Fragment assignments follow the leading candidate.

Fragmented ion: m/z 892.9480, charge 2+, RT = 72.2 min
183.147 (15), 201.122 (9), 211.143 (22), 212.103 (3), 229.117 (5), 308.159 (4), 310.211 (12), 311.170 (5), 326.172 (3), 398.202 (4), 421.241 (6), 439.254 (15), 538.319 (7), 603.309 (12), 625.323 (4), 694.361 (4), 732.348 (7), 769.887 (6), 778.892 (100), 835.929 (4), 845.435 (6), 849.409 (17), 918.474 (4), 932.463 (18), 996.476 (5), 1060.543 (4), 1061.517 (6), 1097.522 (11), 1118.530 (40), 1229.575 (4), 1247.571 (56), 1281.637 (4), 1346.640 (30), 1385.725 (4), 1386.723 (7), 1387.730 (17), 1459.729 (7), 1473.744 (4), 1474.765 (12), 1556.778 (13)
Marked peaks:
603.309 → y(5)
732.348 → y(6)
845.435 → y(7)
932.463 → y(8)
1061.517 → y(9)
1118.530 → y(10)
1247.571 → y(11)
1346.640 → y(12)
1459.729 → y(13)
1556.778 → y(14)
778.892 → y(14)^2
229.117 → b(2)
326.172 → b(3)
439.254 → b(4)
538.319 → b(5)
769.887 → y(14)-H2O^2
308.159 → b(3)-H2O
421.241 → b(4)-H2O
201.122 → a(2)
183.147 → internal PL-CO
211.143 → internal PL
310.211 → internal VPL
Peptide: EVPLVEGESLEGLEER
Chance of being right: 0.99
Formula: C76H125N19O30; Theoretical neutral mass: 1783.8840 Da; Intensity explained: 77%; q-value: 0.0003; Measured neutral mass: 1783.881 Da

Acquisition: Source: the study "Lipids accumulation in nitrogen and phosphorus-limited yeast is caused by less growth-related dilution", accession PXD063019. Species listed for the study: Yarrowia lipolytica and Rhodotorula toruloides. Conditions of this sample: strain: IFO0880; material: cells; method: label-free data-dependent acquisition, Orbitrap Fusion Lumos. Peptides were produced with trypsin as the protease. The peptide ions were fragmented by HCD.